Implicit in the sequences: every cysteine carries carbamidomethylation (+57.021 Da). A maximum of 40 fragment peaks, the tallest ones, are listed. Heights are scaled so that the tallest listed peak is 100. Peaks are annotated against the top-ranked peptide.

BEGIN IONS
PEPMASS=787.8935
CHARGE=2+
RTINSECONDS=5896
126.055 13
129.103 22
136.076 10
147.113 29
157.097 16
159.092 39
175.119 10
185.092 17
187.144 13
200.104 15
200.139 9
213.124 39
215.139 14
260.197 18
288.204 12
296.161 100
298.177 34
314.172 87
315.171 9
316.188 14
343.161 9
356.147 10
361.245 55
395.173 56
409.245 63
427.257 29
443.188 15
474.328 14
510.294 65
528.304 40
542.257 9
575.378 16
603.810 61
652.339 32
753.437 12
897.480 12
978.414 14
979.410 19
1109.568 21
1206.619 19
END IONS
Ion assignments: 175.119 is y1 +R, 288.204 is y2 +I, 753.437 is y7, 897.480 is y9 +GS, 1109.568 is y11 +PD, 1206.619 is y12 +P, 603.810 is y12²⁺, 652.339 is y13²⁺ +P, 185.092 is b2 +SP, 157.097 is a2
Proposed peptide: SPSPPPDGSPAAPEIR
Match probability: 99%
Calculated mass: 1573.7736 Da
Precursor mass error: -0.8 ppm
Explained intensity: 19%
Bonds covered: 8 of 15
Protein's organism: Felis catus
Observed mass: 1573.772 Da
Residues the ladder does not order: S1-P2, P6-D7, G8-S9, P10-E14

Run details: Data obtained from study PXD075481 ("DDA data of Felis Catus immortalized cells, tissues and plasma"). The sample analysed here came from Felis catus. Recorded for this sample: material: brain tissue; health: healthy. Protease: trypsin. How were the spectra acquired? On Q Exactive HF, using HCD.